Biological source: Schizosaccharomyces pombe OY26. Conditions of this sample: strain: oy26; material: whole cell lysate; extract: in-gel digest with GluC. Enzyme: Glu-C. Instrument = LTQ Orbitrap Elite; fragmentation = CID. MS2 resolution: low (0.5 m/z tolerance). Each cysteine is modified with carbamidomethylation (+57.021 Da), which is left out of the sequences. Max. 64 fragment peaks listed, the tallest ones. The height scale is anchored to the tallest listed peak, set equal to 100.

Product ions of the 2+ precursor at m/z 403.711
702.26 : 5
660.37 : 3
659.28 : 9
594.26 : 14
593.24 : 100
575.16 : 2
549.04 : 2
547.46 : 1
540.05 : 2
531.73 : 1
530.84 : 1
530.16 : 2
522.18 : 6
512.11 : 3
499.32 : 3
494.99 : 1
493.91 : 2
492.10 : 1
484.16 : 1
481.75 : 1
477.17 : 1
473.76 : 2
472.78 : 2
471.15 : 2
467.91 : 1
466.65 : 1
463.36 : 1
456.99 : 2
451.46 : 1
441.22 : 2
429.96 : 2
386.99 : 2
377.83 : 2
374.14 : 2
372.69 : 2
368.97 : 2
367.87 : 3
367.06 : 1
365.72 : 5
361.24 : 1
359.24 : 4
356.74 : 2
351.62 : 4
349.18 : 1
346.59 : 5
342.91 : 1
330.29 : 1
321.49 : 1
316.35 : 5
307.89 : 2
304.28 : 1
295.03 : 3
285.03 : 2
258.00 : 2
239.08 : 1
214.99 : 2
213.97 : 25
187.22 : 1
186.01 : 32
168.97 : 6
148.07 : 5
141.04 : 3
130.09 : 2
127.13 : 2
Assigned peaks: 148.07 y1; 295.03 y2; 522.18 y4; 593.24 y5; 346.59 y6++; 213.97 b2; 285.03 b3; 512.11 b5; 659.28 b6; 575.16 y5-H2O; 186.01 a2; 594.26 y5 isotope; 660.37 b6 isotope
Peptide call: NVARAFE, probability 99%
Chemical formula: C35H55N11O11; Intensity explained: 67%; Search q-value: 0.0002; Taxon: Schizosaccharomyces pombe; Neutral mass: 805.407 Da